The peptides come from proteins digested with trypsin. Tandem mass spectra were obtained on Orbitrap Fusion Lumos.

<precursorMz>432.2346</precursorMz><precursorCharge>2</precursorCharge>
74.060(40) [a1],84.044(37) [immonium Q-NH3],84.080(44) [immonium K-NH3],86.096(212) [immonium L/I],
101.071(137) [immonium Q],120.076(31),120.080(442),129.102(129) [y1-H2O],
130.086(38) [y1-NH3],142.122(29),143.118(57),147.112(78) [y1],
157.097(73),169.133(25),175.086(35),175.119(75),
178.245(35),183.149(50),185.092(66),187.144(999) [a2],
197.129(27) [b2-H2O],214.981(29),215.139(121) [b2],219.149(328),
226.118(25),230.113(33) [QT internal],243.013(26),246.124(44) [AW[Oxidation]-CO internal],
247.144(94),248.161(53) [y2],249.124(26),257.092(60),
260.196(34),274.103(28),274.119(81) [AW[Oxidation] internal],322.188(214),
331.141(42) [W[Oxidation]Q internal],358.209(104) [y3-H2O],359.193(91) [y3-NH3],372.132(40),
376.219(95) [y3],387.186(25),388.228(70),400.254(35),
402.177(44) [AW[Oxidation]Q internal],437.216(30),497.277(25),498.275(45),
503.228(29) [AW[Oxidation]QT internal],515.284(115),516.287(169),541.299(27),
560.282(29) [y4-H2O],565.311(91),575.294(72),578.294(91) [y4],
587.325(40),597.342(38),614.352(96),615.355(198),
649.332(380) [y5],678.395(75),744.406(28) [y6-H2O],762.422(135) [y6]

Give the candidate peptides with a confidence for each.
TLAW[Oxidation]QTK - 90%